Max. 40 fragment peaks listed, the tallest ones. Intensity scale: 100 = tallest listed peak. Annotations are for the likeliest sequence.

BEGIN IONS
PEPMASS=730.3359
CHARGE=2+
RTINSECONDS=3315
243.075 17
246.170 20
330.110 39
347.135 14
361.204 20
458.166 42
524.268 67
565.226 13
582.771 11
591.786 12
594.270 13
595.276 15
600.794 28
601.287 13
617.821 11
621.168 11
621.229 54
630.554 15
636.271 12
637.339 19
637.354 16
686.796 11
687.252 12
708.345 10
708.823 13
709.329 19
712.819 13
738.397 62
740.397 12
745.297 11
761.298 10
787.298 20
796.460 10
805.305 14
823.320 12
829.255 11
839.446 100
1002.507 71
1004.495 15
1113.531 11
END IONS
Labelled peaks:
243.075: b2
330.110: b3
361.204: y3
458.166: b4
524.268: y4
600.794: y10-NH3++
621.229: b5
637.354: y5
738.397: y6
805.305: b7-H2O
823.320: b7
839.446: y7
1002.507: y8
1113.531: y9-NH3
ID: C[+39.9949]VSQYTTIYDVK
Reliability: 75%
Observed mass: 1458.657 Da

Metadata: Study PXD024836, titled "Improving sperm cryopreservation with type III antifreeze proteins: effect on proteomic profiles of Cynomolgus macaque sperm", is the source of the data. Sample details: organism: Macaca fascicularis; material: sperm. The peptides come from proteins digested with trypsin. The peptides were measured on timsTOF Pro.